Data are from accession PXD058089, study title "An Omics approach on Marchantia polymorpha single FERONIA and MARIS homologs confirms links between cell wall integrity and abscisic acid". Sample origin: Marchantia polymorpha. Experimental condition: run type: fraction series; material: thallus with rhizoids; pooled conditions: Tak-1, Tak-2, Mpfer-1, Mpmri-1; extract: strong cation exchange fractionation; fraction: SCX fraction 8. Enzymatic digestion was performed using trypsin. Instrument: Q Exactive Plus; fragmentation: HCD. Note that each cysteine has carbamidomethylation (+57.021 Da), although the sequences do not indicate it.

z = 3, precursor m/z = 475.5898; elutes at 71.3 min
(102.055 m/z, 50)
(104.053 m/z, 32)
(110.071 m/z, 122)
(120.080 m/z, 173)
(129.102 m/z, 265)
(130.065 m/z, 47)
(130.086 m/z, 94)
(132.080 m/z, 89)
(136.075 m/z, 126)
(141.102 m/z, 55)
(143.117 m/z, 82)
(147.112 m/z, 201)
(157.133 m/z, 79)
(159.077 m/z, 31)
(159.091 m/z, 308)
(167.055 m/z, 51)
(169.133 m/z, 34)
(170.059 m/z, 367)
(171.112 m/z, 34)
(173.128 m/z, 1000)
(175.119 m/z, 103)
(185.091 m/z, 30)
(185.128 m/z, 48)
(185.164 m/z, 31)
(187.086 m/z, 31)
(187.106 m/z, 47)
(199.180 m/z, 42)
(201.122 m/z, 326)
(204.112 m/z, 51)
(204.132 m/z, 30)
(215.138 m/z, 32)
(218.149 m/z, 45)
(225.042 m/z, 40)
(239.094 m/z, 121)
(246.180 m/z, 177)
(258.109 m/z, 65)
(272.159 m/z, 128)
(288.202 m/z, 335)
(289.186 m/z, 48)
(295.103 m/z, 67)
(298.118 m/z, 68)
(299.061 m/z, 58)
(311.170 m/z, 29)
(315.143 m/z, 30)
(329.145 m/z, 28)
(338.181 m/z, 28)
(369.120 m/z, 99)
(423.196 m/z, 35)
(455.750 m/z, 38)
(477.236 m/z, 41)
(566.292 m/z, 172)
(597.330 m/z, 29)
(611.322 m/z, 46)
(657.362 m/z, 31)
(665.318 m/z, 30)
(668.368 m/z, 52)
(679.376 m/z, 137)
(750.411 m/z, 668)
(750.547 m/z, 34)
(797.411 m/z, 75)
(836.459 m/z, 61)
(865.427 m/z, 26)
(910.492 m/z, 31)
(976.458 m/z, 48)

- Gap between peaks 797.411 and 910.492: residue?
  Measured gap 113.081 versus residue mass 113.084: a match to leucine or isoleucine (L/I).

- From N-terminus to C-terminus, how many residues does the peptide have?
  12 residues long.

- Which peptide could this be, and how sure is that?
  1. WQSLIEAHVDVK	almost certain

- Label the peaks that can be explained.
  E immonium (102.055) | H immonium (110.071) | y1-H2O (129.102) | y1-NH3 (130.086) | y1 (147.112) | W immonium (159.091) | y2 (246.180) | b2-NH3 (298.118) | b2 (315.143) | y8^2 (455.750) | y5 (597.330) | y6 (668.368) | y7 (797.411) | y8 (910.492)

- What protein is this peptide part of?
  Small ribosomal subunit protein eS1 (AXG93_4666s1090, A0A176W283), residues 117 to 128; the same sequence is also encoded elsewhere (other genes: 1).